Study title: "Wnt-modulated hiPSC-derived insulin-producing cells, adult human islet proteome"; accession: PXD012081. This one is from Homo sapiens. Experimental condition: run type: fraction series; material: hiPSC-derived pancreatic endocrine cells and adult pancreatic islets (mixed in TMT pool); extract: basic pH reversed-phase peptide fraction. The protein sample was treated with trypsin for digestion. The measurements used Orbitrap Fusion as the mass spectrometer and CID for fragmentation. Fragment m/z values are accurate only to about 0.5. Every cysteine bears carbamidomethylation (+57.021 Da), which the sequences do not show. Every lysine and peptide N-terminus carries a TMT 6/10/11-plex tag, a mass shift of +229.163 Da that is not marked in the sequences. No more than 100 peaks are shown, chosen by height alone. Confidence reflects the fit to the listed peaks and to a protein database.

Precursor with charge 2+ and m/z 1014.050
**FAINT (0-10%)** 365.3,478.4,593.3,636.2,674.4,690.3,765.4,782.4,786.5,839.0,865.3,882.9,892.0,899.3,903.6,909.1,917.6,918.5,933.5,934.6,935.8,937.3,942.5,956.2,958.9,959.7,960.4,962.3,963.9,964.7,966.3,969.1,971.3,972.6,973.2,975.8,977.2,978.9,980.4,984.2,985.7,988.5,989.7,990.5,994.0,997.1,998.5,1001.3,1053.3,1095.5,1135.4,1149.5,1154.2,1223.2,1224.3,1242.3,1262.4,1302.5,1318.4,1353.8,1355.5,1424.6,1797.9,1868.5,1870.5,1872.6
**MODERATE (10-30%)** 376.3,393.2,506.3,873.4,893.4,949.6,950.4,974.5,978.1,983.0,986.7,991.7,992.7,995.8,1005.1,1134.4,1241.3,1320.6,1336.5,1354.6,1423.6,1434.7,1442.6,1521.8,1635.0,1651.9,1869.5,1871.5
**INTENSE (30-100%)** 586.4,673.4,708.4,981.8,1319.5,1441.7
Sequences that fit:
* YISDGQCTSISPLK 99%
Modified residues: only the fixed ones; Formula: C83[13C]8H149N19[15N]2O28S; Calculated mass: 2026.0811 Da; Intensity explained: 55%; Bond coverage: 12 of 13; Protein match: Sclerostin domain-containing protein 1 (SOSTDC1, Q6X4U4)
Assignments:
708.4 → b_4
1319.5 → y_10
673.4 → y_4
586.4 → y_3
1441.7 → b_11
974.5 → y_7
1521.8 → y_12
1354.6 → b_10
1320.6 → y_10 isotope
376.3 → y_1
1336.5 → b_10-H2O
873.4 → y_6
893.4 → b_6
393.2 → b_1
506.3 → b_2
1005.1 → precursor-H2O 2+
1635.0 → y_13
1651.9 → b_13
1434.7 → y_11
1423.6 → b_11-H2O
1442.6 → b_11 isotope
1053.3 → b_7
786.5 → y_5
593.3 → b_3
674.4 → y_4 isotope
765.4 → b_5
690.3 → b_4-H2O
478.4 → a_2
365.3 → a_1
1355.5 → b_10 isotope